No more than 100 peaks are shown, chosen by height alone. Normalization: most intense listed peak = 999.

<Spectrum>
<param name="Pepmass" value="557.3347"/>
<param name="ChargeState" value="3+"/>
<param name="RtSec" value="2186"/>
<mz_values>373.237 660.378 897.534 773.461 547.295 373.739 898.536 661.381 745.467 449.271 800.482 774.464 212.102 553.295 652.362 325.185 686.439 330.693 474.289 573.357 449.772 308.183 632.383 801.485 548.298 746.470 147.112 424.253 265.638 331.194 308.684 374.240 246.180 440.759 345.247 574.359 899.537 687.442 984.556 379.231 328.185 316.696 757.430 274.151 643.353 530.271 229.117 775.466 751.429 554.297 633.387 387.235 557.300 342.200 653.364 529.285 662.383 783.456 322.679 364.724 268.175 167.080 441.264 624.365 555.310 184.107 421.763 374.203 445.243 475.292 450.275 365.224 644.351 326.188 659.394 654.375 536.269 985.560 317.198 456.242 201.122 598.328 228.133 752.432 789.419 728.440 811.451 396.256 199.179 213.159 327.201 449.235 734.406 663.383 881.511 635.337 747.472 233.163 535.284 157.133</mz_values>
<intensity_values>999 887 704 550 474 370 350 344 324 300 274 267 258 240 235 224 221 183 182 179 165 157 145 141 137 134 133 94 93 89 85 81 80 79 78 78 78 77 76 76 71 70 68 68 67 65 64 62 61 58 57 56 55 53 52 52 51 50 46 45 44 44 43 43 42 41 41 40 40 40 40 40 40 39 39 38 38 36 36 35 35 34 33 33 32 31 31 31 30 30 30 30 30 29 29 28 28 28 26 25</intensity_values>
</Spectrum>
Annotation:
147.112  y1
246.180  y2
345.247  y3
474.289  y4
573.357  y5
686.439  y6
800.482  y7
897.534  y8
449.271  y8^2+
547.295  b4
274.151  b4^2+
660.378  b5
330.693  b5^2+
773.461  b6
387.235  b6^2+
984.556  b8
783.456  y7-17
440.759  y8-17^2+
268.175  b2-17
529.285  b4-18
530.271  b4-17
265.638  b4-17^2+
643.353  b5-17
654.375  b11-18^2+
632.383  a5
745.467  a6
184.107  int(PN-28)
201.122  int(DL-28)
212.102  int(PN)
213.159  int(LV)
228.133  int(NL)
229.117  int(DL)
325.185  int(IPN)
327.201  int(NLV)
328.185  int(VEV)
342.200  int(DLI)
424.253  int(PNLV)
456.242  int(NLVE)
553.295  int(PNLVE)
652.362  int(PNLVEV)
326.188  int(IPN) isotope
331.194  b5^2+ isotope
441.264  y8-17^2+ isotope
449.772  y8^2+ isotope
450.275  y8^2+ 2nd isotope
475.292  y4 isotope
548.298  b4 isotope
554.297  int(PNLVE) isotope
574.359  y5 isotope
633.387  a5 isotope
644.351  b5-17 isotope
653.364  int(PNLVEV) isotope
661.381  b5 isotope
662.383  b5 2nd isotope
663.383  b5 3rd isotope
687.442  y6 isotope
746.470  a6 isotope
747.472  a6 2nd isotope
774.464  b6 isotope
775.466  b6 2nd isotope
801.485  y7 isotope
898.536  y8 isotope
899.537  y8 2nd isotope
985.560  b8 isotope
Candidate peptides:
  KRFDLIPNLVEVVK | 0.99
Calculated monoisotopic mass: 1668.9927 Da
Cleavages seen: 10 of 13
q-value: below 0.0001
Protein match: LemA family protein (Fjoh_2124, A5FI19)
Organism: Flavobacterium johnsoniae

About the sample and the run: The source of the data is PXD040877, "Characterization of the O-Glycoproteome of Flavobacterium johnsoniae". The specimen is from Flavobacterium johnsoniae UW101. The study characterises the O-glycoproteome of the gliding Bacteroidota bacterium Flavobacterium johnsoniae, identifying glycosylation sites and the major glycan structure. Cells were fractionated into membrane (cell envelope), soluble and culture fluid fractions. Each fraction was separated by SDS-PAGE into 12 bands and analysed. Conditions of this sample: strain: UW101; material: soluble fraction; extract: SDS-PAGE gel bands, trypsin digest. Digestion protease: trypsin. Acquisition instrument: Orbitrap Fusion Lumos.